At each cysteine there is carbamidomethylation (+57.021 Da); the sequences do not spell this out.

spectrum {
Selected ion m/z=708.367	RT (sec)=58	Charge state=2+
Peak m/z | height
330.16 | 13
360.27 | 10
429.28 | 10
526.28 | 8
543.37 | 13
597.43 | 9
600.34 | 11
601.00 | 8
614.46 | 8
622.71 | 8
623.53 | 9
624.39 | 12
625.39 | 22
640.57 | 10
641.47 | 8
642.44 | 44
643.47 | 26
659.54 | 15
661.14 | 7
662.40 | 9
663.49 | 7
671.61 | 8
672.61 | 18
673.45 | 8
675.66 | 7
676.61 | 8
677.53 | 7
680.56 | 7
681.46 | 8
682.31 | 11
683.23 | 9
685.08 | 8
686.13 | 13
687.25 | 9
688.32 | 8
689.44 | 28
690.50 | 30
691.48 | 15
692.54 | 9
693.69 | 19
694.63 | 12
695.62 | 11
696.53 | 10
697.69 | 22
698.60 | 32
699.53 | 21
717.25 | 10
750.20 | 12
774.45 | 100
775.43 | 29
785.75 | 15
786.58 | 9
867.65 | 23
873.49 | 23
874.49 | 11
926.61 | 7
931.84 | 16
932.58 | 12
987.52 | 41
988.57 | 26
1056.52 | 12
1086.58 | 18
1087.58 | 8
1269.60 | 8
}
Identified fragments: 360.27 y3 +NVK; 774.45 y7; 873.49 y8 +V; 987.52 y9 +N; 1086.58 y10 +V; 600.34 y11(2+) +I; 330.16 b3 +SEI; 429.28 b4 +V; 543.37 b5 +N; 642.44 b6 +V; 1056.52 b10; 1269.60 b12 +NV; 526.28 b5-NH3; 624.39 b6-H2O; 625.39 b6-NH3; 681.46 b7-H2O; 682.31 b7-NH3; 614.46 a6; 775.43 y7 isotope; 874.49 y8 isotope; 988.57 y9 isotope; 1087.58 y10 isotope
Possible identities:
1. SEIVNVGDEINVK (prob. 0.99)
Modifications: none
Precursor neutral mass: 1414.719 Da
Order not fixed by the main ion series: S1-E2, G7-I10, N11-V12

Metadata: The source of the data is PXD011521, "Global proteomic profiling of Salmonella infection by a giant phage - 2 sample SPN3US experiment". Cells pelleted and boiled in SDS buffer; SDS-PAGE with six gel slices per lane; TCEP reduction, iodoacetamide alkylation, trypsin digestion; label-free HPLC-ESI-MS/MS on an LTQ Orbitrap Velos Pro. The proteins had been digested by trypsin. The mass spectrometer used for acquisition was LTQ Orbitrap Velos. Low-resolution MS/MS; allow 0.5 m/z on fragment masses.